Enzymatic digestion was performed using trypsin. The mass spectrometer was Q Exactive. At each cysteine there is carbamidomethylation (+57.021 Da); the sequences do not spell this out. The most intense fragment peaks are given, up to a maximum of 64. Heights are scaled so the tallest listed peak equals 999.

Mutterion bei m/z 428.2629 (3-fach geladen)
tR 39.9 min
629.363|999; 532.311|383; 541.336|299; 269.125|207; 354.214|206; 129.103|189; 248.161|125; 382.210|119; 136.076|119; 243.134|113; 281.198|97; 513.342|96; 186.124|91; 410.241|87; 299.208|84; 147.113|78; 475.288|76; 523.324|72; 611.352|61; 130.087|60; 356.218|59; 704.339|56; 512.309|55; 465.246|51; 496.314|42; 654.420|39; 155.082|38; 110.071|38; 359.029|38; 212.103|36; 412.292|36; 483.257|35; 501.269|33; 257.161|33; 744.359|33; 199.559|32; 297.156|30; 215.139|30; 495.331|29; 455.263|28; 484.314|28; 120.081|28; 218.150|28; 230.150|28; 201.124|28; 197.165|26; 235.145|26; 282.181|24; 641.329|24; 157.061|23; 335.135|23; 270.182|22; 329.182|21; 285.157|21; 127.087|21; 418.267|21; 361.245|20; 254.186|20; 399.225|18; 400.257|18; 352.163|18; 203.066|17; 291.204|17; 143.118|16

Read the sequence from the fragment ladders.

The precursor, m/z 428.2629 with charge state 3+, has neutral mass 1281.767 Da.

Starting from water plus a proton (19.018), the y series reads from the C-terminus:
y1 147.113: +128.095 = K
y2 248.161: +101.048 = T
y3 361.245: +113.084 = L/I
y4 418.267: +57.022 = G
y5 475.288: +57.021 = G
y6 532.311: +57.023 = G
y7 629.363: +97.052 = P
Intact peptide (MH+) less the final y ion: 653.41 = an unassigned stretch

b ladder, read from the N-terminal end, beginning with a proton (1.007):
b2 186.124: +185.117 = possibly G + K
b3 299.208: +113.084 = L/I
b5 541.336: +242.128 = possibly E + L/I, or K + N
b6 654.420: +113.084 = L/I

Reading, N- to C-terminus: <185.117>L<242.128>LPGGGLTK (unresolved stretches are given as masses). I and L are not distinguished.

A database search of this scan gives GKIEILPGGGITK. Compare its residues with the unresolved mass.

185.117 = GK (calculated 185.116)
242.128 = EI (calculated 242.127)
The whole peptide comes to 1281.766 Da, against 1281.767 measured.

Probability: 0.99
Matched peaks: 127.087 -> internal PG-CO, 129.103 -> y1-H2O, 130.087 -> y1-NH3, 147.113 -> y1, 155.082 -> internal PG, 186.124 -> b2, 201.124 -> y4-NH3++, 212.103 -> internal PGG, 215.139 -> internal IT, 230.150 -> y2-H2O, 243.134 -> internal IE, 248.161 -> y2, 269.125 -> internal PGGG, 281.198 -> b3-H2O, 282.181 -> b3-NH3, 285.157 -> internal GGGI, 299.208 -> b3, 329.182 -> internal GGIT, 356.218 -> internal IEI, 361.245 -> y3, 382.210 -> internal PGGGI, 400.257 -> y4-H2O, 410.241 -> b4-H2O, 418.267 -> y4, 475.288 -> y5, 483.257 -> internal PGGGIT, 484.314 -> internal KIEI, 513.342 -> a5, 523.324 -> b5-H2O, 532.311 -> y6, 541.336 -> b5, 611.352 -> y7-H2O, 629.363 -> y7, 654.420 -> b6